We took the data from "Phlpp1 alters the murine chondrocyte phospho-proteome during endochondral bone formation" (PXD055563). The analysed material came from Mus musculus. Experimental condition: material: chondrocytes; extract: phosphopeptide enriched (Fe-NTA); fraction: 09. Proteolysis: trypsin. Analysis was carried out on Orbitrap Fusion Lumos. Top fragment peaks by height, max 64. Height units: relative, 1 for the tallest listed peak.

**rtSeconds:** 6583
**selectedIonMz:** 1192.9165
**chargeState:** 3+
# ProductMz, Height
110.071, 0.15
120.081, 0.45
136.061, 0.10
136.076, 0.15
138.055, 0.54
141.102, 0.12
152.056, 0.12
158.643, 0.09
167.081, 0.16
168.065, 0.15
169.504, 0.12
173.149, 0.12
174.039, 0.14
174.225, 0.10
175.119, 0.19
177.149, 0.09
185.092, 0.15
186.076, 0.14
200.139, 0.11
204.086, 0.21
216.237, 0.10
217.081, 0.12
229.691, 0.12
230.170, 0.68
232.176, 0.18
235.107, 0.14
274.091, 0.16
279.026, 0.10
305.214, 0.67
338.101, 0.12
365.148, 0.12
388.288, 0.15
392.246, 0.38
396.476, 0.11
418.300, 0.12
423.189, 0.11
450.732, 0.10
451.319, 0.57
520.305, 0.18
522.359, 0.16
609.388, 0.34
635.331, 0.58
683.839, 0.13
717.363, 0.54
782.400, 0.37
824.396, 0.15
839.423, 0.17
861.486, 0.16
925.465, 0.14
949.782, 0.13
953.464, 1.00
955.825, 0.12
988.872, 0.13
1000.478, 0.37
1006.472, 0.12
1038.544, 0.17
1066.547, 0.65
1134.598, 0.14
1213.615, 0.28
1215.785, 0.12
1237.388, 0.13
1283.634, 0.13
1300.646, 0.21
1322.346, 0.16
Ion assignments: [(451.319, "y1"), (522.359, "y2"), (609.388, "y3"), (392.246, "b1"), (520.305, "b2"), (635.331, "b3"), (782.400, "b4"), (839.423, "b5"), (953.464, "b6"), (1066.547, "b7"), (1213.615, "b8"), (1300.646, "b9"), (925.465, "a6"), (120.081, "immonium F"), (136.076, "immonium Y"), (305.214, "tag ion")]
Plausible peptides:
1. [+304.2071]-SQDFGNLFSFPSYSQK[+304.2071]S[+79.9663]EDDSAK[+304.2071] - 0.35
2. [+304.2071]-SQDFGNLFSFPS[+79.9663]YSQK[+304.2071]SEDDSAK[+304.2071] - 0.25
3. [+304.2071]-SQDFGNLFSFPSYS[+79.9663]QK[+304.2071]SEDDSAK[+304.2071] - 0.25
4. [+304.2071]-SQDFGNLFSFPSY[+79.9663]SQK[+304.2071]SEDDSAK[+304.2071] - 0.10
The fragments leave the site open.
Protein match: DNA topoisomerase 2-beta (Top2b, Q64511)
Location: 1428-1450
Observed mass: 3575.728 Da